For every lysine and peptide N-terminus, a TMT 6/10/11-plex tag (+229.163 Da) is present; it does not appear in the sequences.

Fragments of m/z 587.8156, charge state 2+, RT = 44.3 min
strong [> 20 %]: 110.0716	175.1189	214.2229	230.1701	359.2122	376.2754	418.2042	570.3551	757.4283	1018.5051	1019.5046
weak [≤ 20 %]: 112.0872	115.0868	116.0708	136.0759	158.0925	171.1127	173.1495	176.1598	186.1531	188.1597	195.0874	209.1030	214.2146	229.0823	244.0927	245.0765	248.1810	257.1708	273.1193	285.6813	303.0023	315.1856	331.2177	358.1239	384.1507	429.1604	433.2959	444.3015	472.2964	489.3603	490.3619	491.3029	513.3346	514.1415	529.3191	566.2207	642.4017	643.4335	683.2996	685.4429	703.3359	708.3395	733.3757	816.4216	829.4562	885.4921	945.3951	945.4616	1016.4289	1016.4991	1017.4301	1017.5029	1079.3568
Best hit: ELGLDQDR (firm, 99%)
Formula: C46[13C]4H84N13[15N]O18
Calculated monoisotopic mass: 1173.6193 Da
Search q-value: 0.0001
Protein match: D-dopachrome decarboxylase (DDT, A0A9L0T8N9)
Order not shown by the fragments: none
Explained peaks:
- 175.1189: y1
- 418.2042: y3
- 703.3359: y6
- 816.4216: y7
- 359.2122: b1
- 472.2964: b2
- 529.3191: b3
- 642.4017: b4
- 757.4283: b5
- 885.4921: b6
- 158.0925: y1-NH3
- 273.1193: y2-NH3
- 331.2177: a1
- 444.3015: a2
- 112.0872: imm R-NH3
- 230.1701: tag ion

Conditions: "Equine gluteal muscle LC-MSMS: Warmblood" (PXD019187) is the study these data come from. In terms of species, the sample is from Equus caballus. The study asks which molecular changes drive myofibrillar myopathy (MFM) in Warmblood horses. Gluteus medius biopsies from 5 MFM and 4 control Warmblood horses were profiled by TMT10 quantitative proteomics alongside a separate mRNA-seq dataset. Sample details: strain: Warmblood; material: gluteus medius muscle; mixed groups: myofibrillar myopathy and control horses in one TMT10 set; extract: RIPA buffer protein extract, tryptic peptides. Proteins were subjected to digestion with trypsin. Which instrument? Q Exactive HF.